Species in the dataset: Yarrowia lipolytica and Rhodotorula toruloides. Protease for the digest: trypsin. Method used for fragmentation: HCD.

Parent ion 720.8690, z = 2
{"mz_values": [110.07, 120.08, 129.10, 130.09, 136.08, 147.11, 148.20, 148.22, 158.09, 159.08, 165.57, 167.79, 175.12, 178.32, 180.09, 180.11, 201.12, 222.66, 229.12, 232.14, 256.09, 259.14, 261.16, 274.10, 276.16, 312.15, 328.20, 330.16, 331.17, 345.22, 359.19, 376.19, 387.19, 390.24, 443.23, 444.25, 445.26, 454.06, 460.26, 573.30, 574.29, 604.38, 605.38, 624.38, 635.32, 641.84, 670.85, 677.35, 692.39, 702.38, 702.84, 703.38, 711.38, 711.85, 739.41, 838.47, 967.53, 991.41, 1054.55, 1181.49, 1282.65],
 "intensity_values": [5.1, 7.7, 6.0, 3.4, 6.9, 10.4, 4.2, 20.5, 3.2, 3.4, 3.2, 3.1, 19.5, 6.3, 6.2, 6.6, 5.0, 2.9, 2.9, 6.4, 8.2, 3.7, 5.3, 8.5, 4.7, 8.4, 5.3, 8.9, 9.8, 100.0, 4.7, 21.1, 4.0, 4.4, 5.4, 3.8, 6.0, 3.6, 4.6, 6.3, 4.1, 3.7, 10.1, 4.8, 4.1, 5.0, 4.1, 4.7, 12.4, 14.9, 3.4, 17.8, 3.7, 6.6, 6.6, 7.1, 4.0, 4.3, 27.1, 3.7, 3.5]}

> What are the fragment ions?
y1 +K at 147.11; y5 at 624.38; y6 +D at 739.41; y7 +V at 838.47; y8 +E at 967.53; y9 +S at 1054.55; y11 +DI at 1282.65; y11 2+ at 641.84; b2 +GT at 159.08; b3 +D at 274.10; b4 +I at 387.19; y1-H2O at 129.10; y1-NH3 at 130.09; b3-H2O at 256.09; a4 at 359.19; prec-H2O 2+ at 711.85; internal TDI-H2O at 312.15; internal TDI at 330.16; H immonium at 110.07

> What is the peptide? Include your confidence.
{"GTDISEVDHLNIK": "confident"}

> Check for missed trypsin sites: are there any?
It has none.

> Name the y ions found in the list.
y1, y5, y6, y7, y8, y9 and y11.

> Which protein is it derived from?
Nucleolar protein 56 (Rt10032_c02g1152, A0A511KAY1, Rhodotorula toruloides), residues 291 to 303 (other genes whose proteins hold it: 2).